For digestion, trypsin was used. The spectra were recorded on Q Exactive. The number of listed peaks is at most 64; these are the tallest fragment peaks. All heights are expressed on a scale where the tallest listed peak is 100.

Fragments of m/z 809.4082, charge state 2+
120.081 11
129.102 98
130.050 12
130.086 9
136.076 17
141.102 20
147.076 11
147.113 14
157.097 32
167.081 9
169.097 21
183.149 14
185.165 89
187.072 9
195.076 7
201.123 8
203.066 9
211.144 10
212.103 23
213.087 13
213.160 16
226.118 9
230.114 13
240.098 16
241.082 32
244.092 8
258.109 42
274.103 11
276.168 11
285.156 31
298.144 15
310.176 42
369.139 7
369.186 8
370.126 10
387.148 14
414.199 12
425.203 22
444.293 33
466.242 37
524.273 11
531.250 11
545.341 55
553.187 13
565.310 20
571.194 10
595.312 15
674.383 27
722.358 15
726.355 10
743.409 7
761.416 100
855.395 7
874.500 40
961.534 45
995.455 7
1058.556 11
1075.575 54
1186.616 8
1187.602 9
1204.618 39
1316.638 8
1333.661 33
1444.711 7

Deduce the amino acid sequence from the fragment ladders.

A precursor at m/z 809.4082 with charge 2+ means a neutral mass of 1616.802 Da.

y ladder from the C-terminus, baseline water + proton = 19.018:
y? 444.293: +425.275 = unidentified residues
y? 545.341: +101.048 = T
y? 674.383: +129.042 = E
y? 761.416: +87.033 = S
y? 874.500: +113.084 = L/I
y? 961.534: +87.034 = S
y? 1075.575: +114.041 = N
y? 1204.618: +129.043 = E
y? 1333.661: +129.043 = E
Going from the last y ion to the whole peptide (MH+): 284.15 = a gap that may be Q + R (this step gives no order)

b ladder, read from the N-terminal end, beginning with a proton (1.007):
b? 157.097: +156.090 = a gap that may be R, or G + V (this step gives no order)
b? 285.156: +128.059 = Q
b? 414.199: +129.043 = E

Putting the steps together: [gap 156.090]QEENSLSET[gap 425.275]. This is not a full sequence. L is written for L/I.

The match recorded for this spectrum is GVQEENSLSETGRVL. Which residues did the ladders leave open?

Gap 156.090 -> GV (156.090)
Gap 425.275 -> GRVL (425.275)
Its calculated mass is 1616.801 Da, and the precursor gives 1616.802.

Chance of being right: 0.99
Peak labels: 444.293 [y4+] | 545.341 [y5+] | 674.383 [y6+] | 761.416 [y7+] | 874.500 [y8+] | 961.534 [y9+] | 1075.575 [y10+] | 1204.618 [y11+] | 1333.661 [y12+] | 157.097 [b2+] | 285.156 [b3+] | 414.199 [b4+] | 213.160 [y2-H2O+] | 743.409 [y7-H2O+] | 1058.556 [y10-NH3+] | 1186.616 [y11-H2O+] | 1187.602 [y11-NH3+] | 1316.638 [y12-NH3+] | 722.358 [y13-H2O++] | 129.102 [a2+] | 201.123 [int SL] | 230.114 [int QE-CO] | 240.098 [int QE-H2O] | 244.092 [int EN] | 258.109 [int QE] | 369.139 [int QEE-H2O] | 387.148 [int QEE]